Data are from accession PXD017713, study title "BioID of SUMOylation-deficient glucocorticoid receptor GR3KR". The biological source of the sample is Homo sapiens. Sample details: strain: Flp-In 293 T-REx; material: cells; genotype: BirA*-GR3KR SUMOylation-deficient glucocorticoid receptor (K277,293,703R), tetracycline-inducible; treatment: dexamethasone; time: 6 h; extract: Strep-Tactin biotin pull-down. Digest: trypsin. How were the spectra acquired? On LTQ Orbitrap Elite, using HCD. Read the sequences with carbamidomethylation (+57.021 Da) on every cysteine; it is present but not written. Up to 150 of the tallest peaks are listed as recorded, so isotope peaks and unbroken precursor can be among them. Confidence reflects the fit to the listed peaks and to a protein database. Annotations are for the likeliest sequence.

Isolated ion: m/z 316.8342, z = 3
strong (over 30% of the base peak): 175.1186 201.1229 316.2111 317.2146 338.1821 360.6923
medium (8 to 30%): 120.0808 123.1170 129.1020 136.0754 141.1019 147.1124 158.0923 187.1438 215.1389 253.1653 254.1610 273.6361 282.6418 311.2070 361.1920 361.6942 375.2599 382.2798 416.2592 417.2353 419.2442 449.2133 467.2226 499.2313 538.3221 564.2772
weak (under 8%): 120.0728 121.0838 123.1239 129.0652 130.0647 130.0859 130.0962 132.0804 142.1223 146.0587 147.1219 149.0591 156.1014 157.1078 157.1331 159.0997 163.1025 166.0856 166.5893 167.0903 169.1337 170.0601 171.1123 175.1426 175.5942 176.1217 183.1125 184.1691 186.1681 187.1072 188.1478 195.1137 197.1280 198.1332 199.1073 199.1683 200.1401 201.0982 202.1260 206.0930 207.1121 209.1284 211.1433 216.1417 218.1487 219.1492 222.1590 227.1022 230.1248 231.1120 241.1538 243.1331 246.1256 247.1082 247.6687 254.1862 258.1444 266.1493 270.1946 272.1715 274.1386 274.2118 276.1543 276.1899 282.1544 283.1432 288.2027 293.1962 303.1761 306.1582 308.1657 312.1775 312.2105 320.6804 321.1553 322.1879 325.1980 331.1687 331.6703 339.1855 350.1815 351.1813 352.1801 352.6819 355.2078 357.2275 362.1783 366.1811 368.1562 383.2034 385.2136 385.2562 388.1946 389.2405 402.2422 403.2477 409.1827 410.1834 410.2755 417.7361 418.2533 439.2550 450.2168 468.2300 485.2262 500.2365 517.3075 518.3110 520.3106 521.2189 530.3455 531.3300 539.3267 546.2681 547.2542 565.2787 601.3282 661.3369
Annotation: y(1) +R = 175.1186, y(2) +Y = 338.1821, y(3) +E = 467.2226, y(4) +P = 564.2772, y(4)^2 = 282.6418, y(5)^2 +R = 360.6923, y(6)^2 +I = 417.2353, b(3) +DIR = 385.2136, b(5)^2 +PE = 306.1582, y(1)-H2O = 157.1078, y(1)-NH3 = 158.0923, y(2)-NH3 = 321.1553, y(3)-H2O = 449.2133, y(4)-H2O = 546.2681, y(4)-NH3 = 547.2542, y(4)-H2O^2 = 273.6361, y(5)-NH3^2 = 352.1801, a(2) = 201.1229, a(3) = 357.2275, internal PE-CO = 199.1073, internal PE = 227.1022, internal RP = 254.1610, internal RPE = 383.2034, imm(Y) = 136.0754, y(1) M+1 = 176.1217, a(2) M+1 = 202.1260, y(4)-H2O^2 M+1 = 274.1386, y(4)^2 M+1 = 283.1432, y(2) M+1 = 339.1855, y(5)-NH3^2 M+1 = 352.6819, y(5)^2 M+1 = 361.1920, y(5)^2 M+2 = 361.6942, y(6)^2 M+1 = 417.7361, y(3)-H2O M+1 = 450.2168, y(3) M+1 = 468.2300, y(4) M+1 = 565.2787
Peptide: DIRPEYR (high, 99%)
Elemental formula: C41H65N13O13
Precursor mass error: -1.8 ppm
Bond coverage: 6 of 6
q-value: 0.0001
Protein: Nuclear factor 1 A-type (NFIA, Q12857)
Residues: 82-88
Taxon: Homo sapiens
Residues the ladder does not order: none